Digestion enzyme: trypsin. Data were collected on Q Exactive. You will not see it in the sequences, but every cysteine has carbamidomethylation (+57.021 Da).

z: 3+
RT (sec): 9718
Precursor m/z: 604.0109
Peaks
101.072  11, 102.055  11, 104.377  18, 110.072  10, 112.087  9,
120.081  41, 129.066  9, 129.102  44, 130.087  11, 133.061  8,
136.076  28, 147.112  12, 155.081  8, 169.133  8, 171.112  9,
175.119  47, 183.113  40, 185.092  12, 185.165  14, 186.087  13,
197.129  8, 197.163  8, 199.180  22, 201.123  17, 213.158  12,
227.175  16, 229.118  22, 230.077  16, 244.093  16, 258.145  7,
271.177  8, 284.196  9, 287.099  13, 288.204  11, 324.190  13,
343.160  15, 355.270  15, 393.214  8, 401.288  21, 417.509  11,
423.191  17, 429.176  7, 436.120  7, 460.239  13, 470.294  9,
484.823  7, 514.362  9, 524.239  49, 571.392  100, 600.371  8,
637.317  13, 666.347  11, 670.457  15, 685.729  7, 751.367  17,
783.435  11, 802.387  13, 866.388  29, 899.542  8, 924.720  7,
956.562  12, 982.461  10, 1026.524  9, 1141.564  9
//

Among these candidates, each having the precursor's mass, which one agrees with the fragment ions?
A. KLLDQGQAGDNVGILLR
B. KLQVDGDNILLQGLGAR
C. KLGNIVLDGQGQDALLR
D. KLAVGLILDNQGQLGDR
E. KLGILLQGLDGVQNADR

The answer is A.

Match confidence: almost certain, 99%
Fragment annotation: 101.072 -> Imm-Q; 112.087 -> Imm-R-NH3; 169.133 -> b3-H2O++; 175.119 -> y1; 244.093 -> internal AGD; 271.177 -> y2-NH3; 284.196 -> internal GIL; 287.099 -> internal GDN; 288.204 -> y2; 355.270 -> b3; 401.288 -> y3; 470.294 -> b4; 514.362 -> y4; 571.392 -> y5; 670.457 -> y6; 783.435 -> b7; 899.542 -> y8; 956.562 -> y9; 1026.524 -> b10